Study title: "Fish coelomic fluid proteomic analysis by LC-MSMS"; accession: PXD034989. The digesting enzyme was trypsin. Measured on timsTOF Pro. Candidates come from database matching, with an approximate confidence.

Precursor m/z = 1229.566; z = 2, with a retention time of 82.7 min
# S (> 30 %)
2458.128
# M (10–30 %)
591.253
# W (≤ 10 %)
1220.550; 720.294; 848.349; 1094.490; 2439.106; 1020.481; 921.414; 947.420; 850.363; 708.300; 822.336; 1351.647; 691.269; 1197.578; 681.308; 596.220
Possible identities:
- ANM(ox)FDINVVSGSIFVQEPGM(ox)DR - 0.90
Modified residues: oxidation on M3 and oxidation on M20 | Matched intensity: 94% | Bond coverage: 10 of 21 | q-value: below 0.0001 | Observed mass: 2457.117 Da
Annotated peaks:
ion	m/z
y5	591.253
b6-NH3	691.269
b6	708.300
y6	720.294
b7	822.336
y7	848.349
b8	921.414
y8	947.420
b9	1020.481
y9	1094.490
parent-H2O^2+	1220.550
y12	1351.647
parent	2458.128